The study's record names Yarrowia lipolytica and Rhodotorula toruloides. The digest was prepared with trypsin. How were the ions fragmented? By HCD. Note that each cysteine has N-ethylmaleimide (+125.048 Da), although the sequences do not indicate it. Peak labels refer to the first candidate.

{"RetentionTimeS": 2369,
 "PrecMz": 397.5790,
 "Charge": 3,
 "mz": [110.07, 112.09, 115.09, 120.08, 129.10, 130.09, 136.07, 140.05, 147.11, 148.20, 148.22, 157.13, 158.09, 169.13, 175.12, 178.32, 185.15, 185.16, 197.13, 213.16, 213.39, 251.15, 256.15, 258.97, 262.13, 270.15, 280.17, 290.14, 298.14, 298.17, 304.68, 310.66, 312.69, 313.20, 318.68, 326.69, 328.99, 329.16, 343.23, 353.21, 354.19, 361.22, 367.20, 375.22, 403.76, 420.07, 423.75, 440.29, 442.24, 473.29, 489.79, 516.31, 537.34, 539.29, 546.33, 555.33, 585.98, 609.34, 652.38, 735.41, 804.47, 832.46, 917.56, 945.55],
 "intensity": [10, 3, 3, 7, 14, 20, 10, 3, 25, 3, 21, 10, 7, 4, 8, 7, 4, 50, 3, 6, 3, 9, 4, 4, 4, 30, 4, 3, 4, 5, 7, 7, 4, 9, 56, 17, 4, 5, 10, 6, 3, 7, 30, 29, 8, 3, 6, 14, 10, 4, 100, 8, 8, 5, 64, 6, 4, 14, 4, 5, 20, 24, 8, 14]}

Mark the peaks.
147.11 -> y1+ +K; 343.23 -> y3+ +PV; 440.29 -> y4+ +P; 537.34 -> y5+ +P; 403.76 -> y7++ +RL; 489.79 -> y9++ +GD; 546.33 -> y10++ +I; 213.16 -> b2+ +VI; 945.55 -> b9+; 129.10 -> y1-H2O+; 130.09 -> y1-NH3+; 185.16 -> a2+; 917.56 -> a9+; 169.13 -> int. PV-CO; 197.13 -> int. PV; 329.16 -> int. GDR; 442.24 -> int. IGDR; 112.09 -> Imm-R-NH3

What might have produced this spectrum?
- VIGDRLPPPVK, very strong, 99%

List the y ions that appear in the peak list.
y1, y3, y4, y5, y7, y9 and y10.